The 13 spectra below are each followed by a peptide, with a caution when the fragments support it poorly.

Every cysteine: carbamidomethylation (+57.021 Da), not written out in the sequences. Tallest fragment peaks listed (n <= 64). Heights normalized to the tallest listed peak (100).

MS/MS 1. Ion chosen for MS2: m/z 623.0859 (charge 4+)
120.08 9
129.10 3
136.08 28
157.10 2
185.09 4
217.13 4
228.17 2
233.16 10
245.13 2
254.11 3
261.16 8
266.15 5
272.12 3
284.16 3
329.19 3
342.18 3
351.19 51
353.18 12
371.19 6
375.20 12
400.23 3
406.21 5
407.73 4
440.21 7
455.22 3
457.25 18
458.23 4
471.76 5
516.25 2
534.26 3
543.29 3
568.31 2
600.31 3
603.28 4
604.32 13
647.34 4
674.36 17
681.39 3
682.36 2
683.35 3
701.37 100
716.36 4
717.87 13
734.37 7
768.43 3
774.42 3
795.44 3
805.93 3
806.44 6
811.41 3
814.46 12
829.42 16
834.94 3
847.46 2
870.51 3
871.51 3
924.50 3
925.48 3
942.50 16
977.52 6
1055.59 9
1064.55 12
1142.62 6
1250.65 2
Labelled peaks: imm(F) 120.08 | imm(Y) 136.08 | int SP-CO 157.10 | int SP 185.09 | int PF-CO 217.13 | a2 233.16 | int PF 245.13 | int SPS-H2O 254.11 | b2 261.16 | int PSV-H2O 266.15 | int SPS 272.12 | int PSV 284.16 | y3 329.19 | y7²⁺ 351.19 | int SPSV 371.19 | b3 375.20 | y4 400.23 | y8²⁺ 407.73 | b4-NH3 455.22 | y5 457.25 | int PSVSY 534.26 | b5 543.29 | int PAGTQL 568.31 | b6 600.31 | y6 604.32 | int PSVSYL 647.34 | y13²⁺ 674.36 | b7-H2O 683.35 | y14²⁺ 717.87 | y15²⁺ 774.42 | b8-H2O 811.41 | y8 814.46 | b8 829.42 | b9-H2O 924.50 | b9-NH3 925.48 | b9 942.50 | y9 977.52 | b10 1055.59 | y10 1064.55 | b11 1142.62 | y12 1250.65
Match: FLNPAGTQLISPSVSYLPFGAGPR (firm, 99%)
Formula: C116H177N29O32; Share of listed intensity explained: 64%; Species: Homo sapiens

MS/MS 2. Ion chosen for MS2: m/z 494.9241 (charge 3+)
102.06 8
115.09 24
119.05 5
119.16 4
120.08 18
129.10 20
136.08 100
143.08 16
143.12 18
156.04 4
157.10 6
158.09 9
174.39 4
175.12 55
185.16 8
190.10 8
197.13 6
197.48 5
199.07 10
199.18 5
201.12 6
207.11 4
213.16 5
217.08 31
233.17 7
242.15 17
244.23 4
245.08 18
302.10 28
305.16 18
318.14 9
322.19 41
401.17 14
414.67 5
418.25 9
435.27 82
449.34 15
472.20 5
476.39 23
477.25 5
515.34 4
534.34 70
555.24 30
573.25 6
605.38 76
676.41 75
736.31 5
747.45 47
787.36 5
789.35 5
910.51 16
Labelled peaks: imm(E) 102.06 | int AA-CO 115.09 | imm(F) 120.08 | int GV-CO 129.10 | imm(Y) 136.08 | int AA 143.08 | int GV 157.10 | y1-NH3 158.09 | y1 175.12 | int VL-CO 185.16 | int VL 213.16 | a2 217.08 | int AAV 242.15 | b2 245.08 | b3 302.10 | y2-NH3 305.16 | y2 322.19 | b4 401.17 | y3-NH3 418.25 | y3 435.27 | b5 472.20 | y4 534.34 | b6-H2O 555.24 | b6 573.25 | y5 605.38 | y6 676.41 | b7 736.31 | y7 747.45 | y8 910.51
Match: N[Deamidated]EGVATYAAAVLFR (firm, 99%)
Formula: C67H103N17O21; Share of listed intensity explained: 84%; Species: Homo sapiens

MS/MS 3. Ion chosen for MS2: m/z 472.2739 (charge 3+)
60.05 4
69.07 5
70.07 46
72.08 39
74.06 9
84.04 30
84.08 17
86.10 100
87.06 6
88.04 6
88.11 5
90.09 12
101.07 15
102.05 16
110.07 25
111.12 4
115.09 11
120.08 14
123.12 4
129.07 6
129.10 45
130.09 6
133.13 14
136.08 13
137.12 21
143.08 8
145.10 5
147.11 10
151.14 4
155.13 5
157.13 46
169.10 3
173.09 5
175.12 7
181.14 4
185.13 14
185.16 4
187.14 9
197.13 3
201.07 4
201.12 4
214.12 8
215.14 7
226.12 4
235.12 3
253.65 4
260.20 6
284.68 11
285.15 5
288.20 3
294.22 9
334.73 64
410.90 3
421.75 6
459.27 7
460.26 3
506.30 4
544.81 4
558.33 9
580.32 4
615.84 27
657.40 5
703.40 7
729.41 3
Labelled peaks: y1²⁺ 74.06 | imm(E-H2O) 84.04 | imm(K-NH3) 84.08 | imm(L/I) 86.10 | imm(Q) 101.07 | imm(E) 102.05 | y1-H2O 129.10 | y1-NH3 130.09 | y1 147.11 | a2 157.13 | b2 185.13 | y2 260.20 | y10³⁺ 410.90 | y8²⁺ 544.81 | y9²⁺ 580.32 | y10²⁺ 615.84
Match: AIAAKEQWKELK (good, 90%)
Formula: C65H107N17O18; Share of listed intensity explained: 43%; Species: Homo sapiens

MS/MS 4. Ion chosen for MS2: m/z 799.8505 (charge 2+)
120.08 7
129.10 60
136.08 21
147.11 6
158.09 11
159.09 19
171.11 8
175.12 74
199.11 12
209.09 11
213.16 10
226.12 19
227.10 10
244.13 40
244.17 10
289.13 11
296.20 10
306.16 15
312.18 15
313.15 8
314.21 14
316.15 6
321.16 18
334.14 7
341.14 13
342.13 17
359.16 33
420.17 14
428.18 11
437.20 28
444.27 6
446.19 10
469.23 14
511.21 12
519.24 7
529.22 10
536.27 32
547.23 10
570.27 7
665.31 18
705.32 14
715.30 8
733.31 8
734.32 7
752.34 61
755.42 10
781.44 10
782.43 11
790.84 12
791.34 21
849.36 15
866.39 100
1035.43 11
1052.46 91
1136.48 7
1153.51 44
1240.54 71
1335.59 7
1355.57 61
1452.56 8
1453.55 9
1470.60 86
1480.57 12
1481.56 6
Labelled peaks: y1-NH3 158.09 | imm(W) 159.09 | y1 175.12 | b2-H2O 226.12 | b2-NH3 227.10 | b2 244.13 | y2-NH3 289.13 | y2 306.16 | int SEV 316.15 | b3-H2O 341.14 | b3-NH3 342.13 | b3 359.16 | y3-NH3 420.17 | b4-H2O 428.18 | y3 437.20 | b4 446.19 | y4-NH3 519.24 | b5-H2O 529.22 | y4 536.27 | b5 547.23 | y5 665.31 | a6 705.32 | b6-H2O 715.30 | b6 733.31 | y6 752.34 | p-H2O²⁺ 790.84 | p-NH3²⁺ 791.34 | y7-NH3 849.36 | y7 866.39 | y8-NH3 1035.43 | y8 1052.46 | y9-NH3 1136.48 | y9 1153.51 | y10 1240.54 | y11 1355.57 | y12 1470.60
Match: KDDSTWNSEVMMR (firm, 99%)
Formula: C65H103N19O24S2; Share of listed intensity explained: 75%; Species: Homo sapiens

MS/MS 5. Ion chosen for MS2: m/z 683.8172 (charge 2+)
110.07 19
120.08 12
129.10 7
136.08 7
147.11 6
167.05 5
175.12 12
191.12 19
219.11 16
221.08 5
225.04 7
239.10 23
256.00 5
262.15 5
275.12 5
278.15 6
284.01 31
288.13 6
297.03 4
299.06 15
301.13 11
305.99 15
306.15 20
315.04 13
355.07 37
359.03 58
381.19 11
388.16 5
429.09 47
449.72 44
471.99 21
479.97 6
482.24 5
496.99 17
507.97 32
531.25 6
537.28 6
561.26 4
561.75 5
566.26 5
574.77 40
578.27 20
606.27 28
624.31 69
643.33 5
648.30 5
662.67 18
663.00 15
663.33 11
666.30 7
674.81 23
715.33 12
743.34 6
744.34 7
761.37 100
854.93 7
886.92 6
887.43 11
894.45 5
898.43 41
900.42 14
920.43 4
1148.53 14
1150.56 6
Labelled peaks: imm(H) 110.07 | imm(F) 120.08 | imm(Y) 136.08 | y1 175.12 | a2 191.12 | b2 219.11 | y2 262.15 | int HH 275.12 | a3 278.15 | b3-H2O 288.13 | int YH 301.13 | b3 306.15 | y6²⁺ 381.19 | int SYH 388.16 | y7²⁺ 449.72 | y8²⁺ 531.25 | y4 537.28 | y9²⁺ 574.77 | a5 578.27 | b5 606.27 | y5 624.31 | y10²⁺ 648.30 | p-H2O²⁺ 674.81 | y6-NH3 744.34 | y6 761.37 | y7 898.43 | y9 1148.53
Match: AFSYHHSFQSR (firm, 99%)
Formula: C62H83N19O17; Share of listed intensity explained: 53%; Species: Homo sapiens

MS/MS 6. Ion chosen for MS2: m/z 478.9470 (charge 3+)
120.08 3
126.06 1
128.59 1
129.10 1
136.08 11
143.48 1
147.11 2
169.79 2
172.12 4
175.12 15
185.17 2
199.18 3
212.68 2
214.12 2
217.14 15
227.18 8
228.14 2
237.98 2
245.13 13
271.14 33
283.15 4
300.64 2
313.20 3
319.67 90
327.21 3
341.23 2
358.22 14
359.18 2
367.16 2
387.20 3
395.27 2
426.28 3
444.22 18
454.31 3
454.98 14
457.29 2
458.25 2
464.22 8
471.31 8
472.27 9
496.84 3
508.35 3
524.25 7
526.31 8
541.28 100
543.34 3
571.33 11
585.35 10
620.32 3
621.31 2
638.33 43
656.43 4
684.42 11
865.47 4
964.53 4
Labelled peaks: y1 175.12 | int LL-CO 199.18 | int VGG 214.12 | a2 217.14 | int LL 227.18 | int GGL 228.14 | b2 245.13 | y5²⁺ 271.14 | y6²⁺ 319.67 | int LVGG 327.21 | b3 358.22 | int PGPD 367.16 | y3 387.20 | y4 444.22 | int PPGPD 464.22 | b4 471.31 | y5-NH3 524.25 | y5 541.28 | y6-H2O 620.32 | y6-NH3 621.31 | y6 638.33 | a7 656.43 | b7 684.42 | y9 865.47 | y10 964.53
Match: MLLLVGGLPPGPDR (firm, 99%)
Formula: C65H111N17O17S; Share of listed intensity explained: 78%; Species: Homo sapiens

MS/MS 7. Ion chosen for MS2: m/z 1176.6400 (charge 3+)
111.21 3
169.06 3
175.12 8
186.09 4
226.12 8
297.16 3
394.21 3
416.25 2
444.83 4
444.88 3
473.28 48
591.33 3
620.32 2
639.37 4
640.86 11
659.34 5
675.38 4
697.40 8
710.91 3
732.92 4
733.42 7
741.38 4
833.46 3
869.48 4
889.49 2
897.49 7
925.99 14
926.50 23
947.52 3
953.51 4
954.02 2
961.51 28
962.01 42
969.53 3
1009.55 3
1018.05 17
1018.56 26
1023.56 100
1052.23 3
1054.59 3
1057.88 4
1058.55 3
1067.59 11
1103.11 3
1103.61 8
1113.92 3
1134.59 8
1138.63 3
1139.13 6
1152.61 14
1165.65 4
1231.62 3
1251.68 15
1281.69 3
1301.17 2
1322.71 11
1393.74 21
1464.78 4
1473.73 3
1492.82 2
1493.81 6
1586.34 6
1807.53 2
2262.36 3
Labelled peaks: y1 175.12 | int QP 226.12 | a3 297.16 | int QPAP 394.21 | y5 473.28 | y7 659.34 | b14²⁺ 733.42 | b16²⁺ 833.46 | y9 869.48 | y10 926.50 | b19²⁺ 962.01 | b20-H2O²⁺ 1009.55 | b20²⁺ 1018.56 | y11 1023.56 | y23-H2O²⁺ 1058.55 | b22²⁺ 1103.61 | y12-H2O 1134.59 | b23²⁺ 1139.13 | y12 1152.61 | y13 1251.68 | b12 1281.69 | y14 1322.71 | y15 1393.74 | y16 1492.82
Match: [Acetyl]-GQPAPQPLHTLVLAAEEGALVAAVEPGPLADGAAVR (good, 90%)
Formula: C157H255N43O49; Share of listed intensity explained: 65%; Species: Homo sapiens

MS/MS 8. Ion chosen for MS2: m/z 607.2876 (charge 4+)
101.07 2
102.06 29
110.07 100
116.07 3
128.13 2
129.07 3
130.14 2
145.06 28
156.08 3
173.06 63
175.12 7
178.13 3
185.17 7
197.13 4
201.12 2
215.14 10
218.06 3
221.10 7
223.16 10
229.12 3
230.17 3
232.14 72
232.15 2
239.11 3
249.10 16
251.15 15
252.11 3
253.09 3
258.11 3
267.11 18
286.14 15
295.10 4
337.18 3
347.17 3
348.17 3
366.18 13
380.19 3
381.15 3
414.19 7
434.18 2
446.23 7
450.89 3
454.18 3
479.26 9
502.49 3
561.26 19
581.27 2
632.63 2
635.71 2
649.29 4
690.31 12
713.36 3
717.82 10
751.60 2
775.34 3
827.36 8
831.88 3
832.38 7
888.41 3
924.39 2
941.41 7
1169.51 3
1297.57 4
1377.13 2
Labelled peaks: int GA-CO 101.07 | imm(E) 102.06 | imm(H) 110.07 | int GA 129.07 | a1 145.06 | b1 173.06 | y1 175.12 | int VE-CO 201.12 | int HL-CO 223.16 | int VE 229.12 | y2 232.14 | int EH-CO 239.11 | int EH-H2O 249.10 | int HL 251.15 | int NH 252.11 | int DH 253.09 | int GAE 258.11 | int EH 267.11 | b2 286.14 | y3 347.17 | int VEH-H2O 348.17 | int VEH 366.18 | int EHL 380.19 | int NHE 381.15 | y7²⁺ 414.19 | y4 446.23 | int IVEH 479.26 | y5 561.26 | y12²⁺ 649.29 | y6 690.31 | y13²⁺ 717.82 | y14²⁺ 775.34 | y7 827.36 | y15²⁺ 831.88 | y16²⁺ 888.41 | y8-NH3 924.39 | y8 941.41 | y10 1169.51 | y12 1297.57
Match: [Carbamyl]-EIVEHLLDHGAEVNHEDVDGR (firm, 99%)
Formula: C101H156N32O38; Share of listed intensity explained: 85%; Species: Homo sapiens

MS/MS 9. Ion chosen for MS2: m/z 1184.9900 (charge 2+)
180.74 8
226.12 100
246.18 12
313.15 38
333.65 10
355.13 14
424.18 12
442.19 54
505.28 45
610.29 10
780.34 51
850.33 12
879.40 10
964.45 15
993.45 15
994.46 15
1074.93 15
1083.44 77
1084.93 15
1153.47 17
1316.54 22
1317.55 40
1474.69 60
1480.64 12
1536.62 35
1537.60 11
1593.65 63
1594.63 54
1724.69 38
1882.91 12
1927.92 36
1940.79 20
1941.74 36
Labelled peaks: int PQ 226.12 | y2 246.18 | int PQS 313.15 | int PQSE 442.19 | y4 505.28 | y6 780.34 | y7 879.40 | y8 993.45 | y8 13C 994.46 | y18-NH3²⁺ 1074.93 | y18²⁺ 1083.44 | y9 1153.47 | y10 1316.54 | y10 13C 1317.55 | y12 1536.62 | y13 1593.65 | y14 1724.69
Match: TTPQSEMGGYYCNVCDCVVK selected as M+1 (good, 90%)
Formula: C97H150N26O35S4; Share of listed intensity explained: 66%; Species: Homo sapiens

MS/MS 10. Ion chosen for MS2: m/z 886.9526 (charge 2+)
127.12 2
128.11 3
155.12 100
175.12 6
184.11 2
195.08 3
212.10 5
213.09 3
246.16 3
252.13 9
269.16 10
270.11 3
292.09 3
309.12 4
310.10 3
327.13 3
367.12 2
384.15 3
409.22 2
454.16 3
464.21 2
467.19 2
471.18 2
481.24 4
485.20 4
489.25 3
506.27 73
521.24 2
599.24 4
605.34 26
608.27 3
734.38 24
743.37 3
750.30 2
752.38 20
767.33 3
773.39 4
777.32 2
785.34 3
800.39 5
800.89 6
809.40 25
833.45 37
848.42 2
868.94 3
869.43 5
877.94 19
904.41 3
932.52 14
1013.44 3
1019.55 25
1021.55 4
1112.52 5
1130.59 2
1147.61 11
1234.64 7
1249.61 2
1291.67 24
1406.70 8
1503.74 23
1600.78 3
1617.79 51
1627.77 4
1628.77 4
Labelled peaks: a1 128.11 | y1 175.12 | int NP-CO 184.11 | int NP 212.10 | int PD 213.09 | y2 246.16 | b2-H2O 252.13 | int PDG 270.11 | int NPD 327.13 | int NPDG 384.15 | y3 409.22 | b4-H2O 464.21 | int PDGSQ 485.20 | y4-NH3 489.25 | y4 506.27 | b5-H2O 521.24 | y5 605.34 | b6-H2O 608.27 | y6 734.38 | y14-H2O²⁺ 743.37 | y14²⁺ 752.38 | y15-H2O²⁺ 800.39 | y15-NH3²⁺ 800.89 | y15²⁺ 809.40 | y7 833.45 | p-H2O²⁺ 877.94 | y8 932.52 | y9 1019.55 | y10-NH3 1130.59 | y10 1147.61 | y11 1234.64 | b12-H2O 1249.61 | y12 1291.67 | y13 1406.70 | y14 1503.74 | y15-NH3 1600.78 | y15 1617.79
Match: [Acetyl]-INPDGSQSVVEVPYAR (good, 90%)
Formula: C77H121N21O27; Share of listed intensity explained: 71%; Species: Homo sapiens

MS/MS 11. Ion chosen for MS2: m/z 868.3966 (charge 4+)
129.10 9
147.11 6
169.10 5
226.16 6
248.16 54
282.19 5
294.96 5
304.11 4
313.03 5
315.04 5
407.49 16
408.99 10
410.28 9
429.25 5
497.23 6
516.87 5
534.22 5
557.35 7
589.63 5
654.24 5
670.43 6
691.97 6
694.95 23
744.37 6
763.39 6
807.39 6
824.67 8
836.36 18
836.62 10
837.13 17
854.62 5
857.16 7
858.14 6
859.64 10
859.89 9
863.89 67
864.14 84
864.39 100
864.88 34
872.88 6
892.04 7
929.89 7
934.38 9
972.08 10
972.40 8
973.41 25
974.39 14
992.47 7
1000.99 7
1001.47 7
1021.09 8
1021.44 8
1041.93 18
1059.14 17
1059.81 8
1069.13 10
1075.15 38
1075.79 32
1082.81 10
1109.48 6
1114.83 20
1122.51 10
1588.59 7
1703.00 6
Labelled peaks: y1-H2O 129.10 | y1 147.11 | int PA 169.10 | b2 226.16 | y2 248.16 | b4 410.28 | int PALF 429.25 | y8²⁺ 497.23 | b5 557.35 | b6 670.43 | y19³⁺ 694.95 | b14²⁺ 763.39 | y23³⁺ 824.67 | p-H2O⁴⁺ 863.89 | p-NH3⁴⁺ 864.14 | p-NH3⁴⁺ 13C 864.39 | y17²⁺ 929.89 | y26³⁺ 934.38 | y27³⁺ 972.08 | y18²⁺ 973.41 | b19-NH3²⁺ 992.47 | b19²⁺ 1000.99 | y28³⁺ 1021.09 | y19²⁺ 1041.93 | b30³⁺ 1075.15 | y31³⁺ 1114.83 | y9 1122.51
Match: KPALFLEAESNTSHSDDSASSSSEESEERDTK (good, 90%)
Formula: C140H220N40O63; Share of listed intensity explained: 62%; Species: Homo sapiens

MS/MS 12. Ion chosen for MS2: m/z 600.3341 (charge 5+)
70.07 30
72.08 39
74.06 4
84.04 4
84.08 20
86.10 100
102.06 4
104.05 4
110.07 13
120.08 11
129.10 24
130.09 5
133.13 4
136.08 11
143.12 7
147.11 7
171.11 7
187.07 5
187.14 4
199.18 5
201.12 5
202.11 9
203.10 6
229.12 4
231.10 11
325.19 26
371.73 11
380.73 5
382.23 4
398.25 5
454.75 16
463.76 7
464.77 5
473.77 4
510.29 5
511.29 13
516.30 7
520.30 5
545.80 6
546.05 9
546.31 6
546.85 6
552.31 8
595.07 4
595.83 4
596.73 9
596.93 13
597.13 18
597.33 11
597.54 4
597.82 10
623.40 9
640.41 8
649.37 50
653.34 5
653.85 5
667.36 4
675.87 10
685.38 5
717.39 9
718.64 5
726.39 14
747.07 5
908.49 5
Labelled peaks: imm(P) 70.07 | imm(V) 72.08 | y1²⁺ 74.06 | imm(K-NH3) 84.08 | imm(L/I) 86.10 | imm(M) 104.05 | imm(H) 110.07 | b2-NH3²⁺ 120.08 | y1-H2O 129.10 | y1-NH3 130.09 | int VA-CO 143.12 | y1 147.11 | int VA 171.11 | int LD-CO 201.12 | int LD 229.12 | b7-H2O²⁺ 371.73 | b7²⁺ 380.73 | b4 398.25 | b8-H2O²⁺ 464.77 | b8²⁺ 473.77 | b13³⁺ 516.30 | b10²⁺ 595.83 | p-H2O⁵⁺ 596.73 | p-NH3⁵⁺ 596.93 | p-NH3⁵⁺ 13C 597.13 | p-NH3⁵⁺ 13C2 597.33 | p-NH3⁵⁺ 13C3 597.54 | y11²⁺ 597.82 | b6 623.40 | b11²⁺ 653.34 | b11²⁺ 13C 653.85 | y13-NH3²⁺ 667.36 | y13²⁺ 675.87 | b12²⁺ 717.39 | y14²⁺ 726.39
Match: RVAAPKHWMLDKLTGVFAPRPSTGPHK (good, 90%)
Formula: C137H217N41O33S; Share of listed intensity explained: 63%

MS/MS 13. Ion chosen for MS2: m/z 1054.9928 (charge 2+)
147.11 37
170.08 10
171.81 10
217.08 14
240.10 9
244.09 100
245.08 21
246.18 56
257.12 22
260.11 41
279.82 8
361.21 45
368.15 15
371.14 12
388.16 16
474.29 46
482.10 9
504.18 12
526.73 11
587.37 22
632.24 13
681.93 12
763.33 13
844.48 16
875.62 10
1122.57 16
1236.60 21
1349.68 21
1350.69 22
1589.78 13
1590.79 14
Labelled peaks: y1 147.11 | b2 244.09 | y2 246.18 | int QQ 257.12 | int QM 260.11 | y3 361.21 | y4 474.29 | b4 504.18 | y5 587.37 | y7 844.48 | y9 1122.57 | y10 1236.60 | y11 1349.68 | y11 13C 1350.69
Match: DQMQ[Deamidated]QQLNDYEQLLDVK (tentative, 55%); DQ[Deamidated]MQQQLNDYEQLLDVK (speculative, 25%); DQMQQ[Deamidated]QLNDYEQLLDVK (speculative, 10%); DQMQQQ[Deamidated]LNDYEQLLDVK (speculative, 5%)
The site of the modification is ambiguous.
Species: Homo sapiens

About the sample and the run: Organism: Homo sapiens. Proteins were proteolysed with trypsin. Method used for fragmentation: HCD.